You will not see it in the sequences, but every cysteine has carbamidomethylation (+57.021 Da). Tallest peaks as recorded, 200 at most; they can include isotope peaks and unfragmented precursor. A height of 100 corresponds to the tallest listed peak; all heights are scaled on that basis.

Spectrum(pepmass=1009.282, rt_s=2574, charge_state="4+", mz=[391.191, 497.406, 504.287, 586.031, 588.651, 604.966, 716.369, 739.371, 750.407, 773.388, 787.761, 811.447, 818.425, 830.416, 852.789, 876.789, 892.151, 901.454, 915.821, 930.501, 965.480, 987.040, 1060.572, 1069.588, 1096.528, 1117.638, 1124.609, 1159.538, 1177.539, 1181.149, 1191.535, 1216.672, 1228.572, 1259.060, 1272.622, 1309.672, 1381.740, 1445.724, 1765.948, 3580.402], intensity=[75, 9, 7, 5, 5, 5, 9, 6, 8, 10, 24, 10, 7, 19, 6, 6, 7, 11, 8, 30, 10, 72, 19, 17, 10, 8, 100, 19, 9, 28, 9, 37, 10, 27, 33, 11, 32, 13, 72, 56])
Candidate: LIQPLKDKYPNISYADLFQLASATAIEEAGGPDIPM(+15.99)K, 0.90
Molecular formula: C183H289N43O57S | Matched intensity: 54% | Backbone bonds with an ion: 13 of 36 | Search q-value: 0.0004 | Precursor neutral mass: 4033.099 Da | Order taken from the database: L1-D16, S22-A25, P32-D33, I34-K37
Fragment assignments: 504.29 is y4 | 716.37 is y6 | 773.39 is y7 | 787.76 is b20^3+ | 811.45 is b21^3+ | 830.42 is y8 | 901.45 is y9 | 930.50 is b16^2+ | 987.04 is b17^2+ | 1060.57 is b18^2+ | 1124.61 is b19^2+ | 1159.54 is y11 | 1181.15 is b20^2+ | 1216.67 is b21^2+ | 1272.62 is y12 | 1381.74 is b25^2+

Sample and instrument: The sample is from Arabidopsis thaliana. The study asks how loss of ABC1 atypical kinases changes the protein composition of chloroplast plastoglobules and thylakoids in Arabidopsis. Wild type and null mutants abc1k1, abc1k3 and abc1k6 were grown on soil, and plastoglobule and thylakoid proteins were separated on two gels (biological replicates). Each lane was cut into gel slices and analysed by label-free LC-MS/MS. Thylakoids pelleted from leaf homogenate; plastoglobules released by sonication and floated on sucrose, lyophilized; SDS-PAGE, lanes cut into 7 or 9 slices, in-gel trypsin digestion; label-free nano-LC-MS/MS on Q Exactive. Conditions of this sample: strain: Col-0; time: 2.5 weeks growth; medium: soil, 16 hour photoperiod. The peptides come from proteins digested with trypsin. The instrument in this experiment was Q Exactive.